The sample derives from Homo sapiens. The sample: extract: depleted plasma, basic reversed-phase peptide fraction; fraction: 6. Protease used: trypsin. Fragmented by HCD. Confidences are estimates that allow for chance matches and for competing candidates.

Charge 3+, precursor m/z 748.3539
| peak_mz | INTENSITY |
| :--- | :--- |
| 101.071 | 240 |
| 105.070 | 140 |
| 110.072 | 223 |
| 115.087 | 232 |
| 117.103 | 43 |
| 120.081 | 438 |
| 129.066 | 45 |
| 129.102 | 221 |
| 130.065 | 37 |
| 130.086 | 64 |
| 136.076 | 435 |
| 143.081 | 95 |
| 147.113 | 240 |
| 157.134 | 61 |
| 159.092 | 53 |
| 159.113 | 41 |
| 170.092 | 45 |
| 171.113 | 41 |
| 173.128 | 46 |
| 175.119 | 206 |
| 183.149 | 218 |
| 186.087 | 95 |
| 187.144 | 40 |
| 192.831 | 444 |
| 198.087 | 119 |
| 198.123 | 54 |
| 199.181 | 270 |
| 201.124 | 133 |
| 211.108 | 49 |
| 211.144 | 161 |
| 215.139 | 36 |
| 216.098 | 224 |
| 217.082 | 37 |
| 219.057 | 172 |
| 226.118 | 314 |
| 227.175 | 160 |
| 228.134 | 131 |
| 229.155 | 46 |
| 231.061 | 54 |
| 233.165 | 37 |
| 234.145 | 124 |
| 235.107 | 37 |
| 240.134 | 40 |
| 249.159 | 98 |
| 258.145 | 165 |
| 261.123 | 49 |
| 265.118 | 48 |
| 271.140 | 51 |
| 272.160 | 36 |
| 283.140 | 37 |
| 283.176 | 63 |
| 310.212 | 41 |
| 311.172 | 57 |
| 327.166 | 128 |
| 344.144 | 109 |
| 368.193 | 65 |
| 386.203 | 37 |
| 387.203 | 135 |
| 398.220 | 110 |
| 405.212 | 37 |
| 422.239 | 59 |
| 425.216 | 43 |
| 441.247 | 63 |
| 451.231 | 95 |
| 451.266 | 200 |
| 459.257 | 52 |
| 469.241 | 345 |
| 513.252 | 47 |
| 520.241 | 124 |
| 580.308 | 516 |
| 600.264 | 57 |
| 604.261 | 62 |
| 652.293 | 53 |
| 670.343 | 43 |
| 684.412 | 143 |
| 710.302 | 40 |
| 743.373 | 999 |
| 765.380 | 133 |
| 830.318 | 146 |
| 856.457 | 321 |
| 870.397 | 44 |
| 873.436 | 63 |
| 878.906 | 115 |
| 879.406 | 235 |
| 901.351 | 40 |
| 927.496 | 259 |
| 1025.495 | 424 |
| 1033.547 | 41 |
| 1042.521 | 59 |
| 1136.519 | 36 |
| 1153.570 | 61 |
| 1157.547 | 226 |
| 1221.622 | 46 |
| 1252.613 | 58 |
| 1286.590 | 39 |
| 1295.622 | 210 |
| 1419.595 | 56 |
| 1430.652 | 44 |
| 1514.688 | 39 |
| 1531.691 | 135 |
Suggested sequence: GGTLGTPQTGSEN(+0.98)DALYEYLR
Estimated confidence: 99%
Mods: deamidation on N13 | Chemical formula: C96H147N25O37 | Monoisotopic mass: 2242.0390 Da | Error: +0.4 ppm | Share of listed intensity explained: 43% | Protein's organism: Homo sapiens
Fragment ions:
175.119 → y1
451.266 → y3
580.308 → y4
743.373 → y5
856.457 → y6
927.496 → y7
1042.521 → y8
1157.547 → y9
1286.590 → y10
1430.652 → y12
1531.691 → y13
878.906 → y15^2
216.098 → b3
386.203 → b5
1025.495 → y8-NH3
513.252 → y8-NH3^2
870.397 → y15-NH3^2
198.087 → b3-H2O
311.172 → b4-H2O
368.193 → b5-H2O
469.241 → b6-H2O
272.160 → internal GTL
327.166 → internal TPQ
600.264 → internal PQTGSE
101.071 → immonium Q
136.076 → immonium Y
879.406 → y15^2 M+1